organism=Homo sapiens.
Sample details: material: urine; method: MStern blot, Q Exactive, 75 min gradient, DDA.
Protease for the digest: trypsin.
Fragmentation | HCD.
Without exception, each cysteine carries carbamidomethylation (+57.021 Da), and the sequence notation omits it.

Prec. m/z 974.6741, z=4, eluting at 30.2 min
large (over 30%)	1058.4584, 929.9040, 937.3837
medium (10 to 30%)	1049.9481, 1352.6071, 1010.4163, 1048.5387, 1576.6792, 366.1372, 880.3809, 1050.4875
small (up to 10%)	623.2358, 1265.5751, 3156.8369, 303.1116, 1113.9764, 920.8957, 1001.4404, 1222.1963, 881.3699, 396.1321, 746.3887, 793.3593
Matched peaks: 303.1116 = b3 | 623.2358 = y4 | 793.3593 = y6 | 880.3809 = y7 | 920.8957 = y17-H2O²⁺ | 929.9040 = y17²⁺ | 937.3837 = y8 | 1010.4163 = b19-NH3²⁺ | 1049.9481 = y19-NH3²⁺ | 1050.4875 = y9 | 1058.4584 = y19²⁺ | 1113.9764 = y20-NH3²⁺ | 1265.5751 = y11 | 1352.6071 = y12 | 1576.6792 = y14
Proposed peptides:
1. ACAQGTFKPLSGEGSCQPCPANSHSNTIGSAVCQCR with an M+1 precursor, low
2. ACAQ(+0.98)GTFKPLSGEGSCQPCPANSHSNTIGSAVCQCR, very low
3. ACAQGTFKPLSGEGSCQ(+0.98)PCPANSHSNTIGSAVCQCR, very low
Taxon: Homo sapiens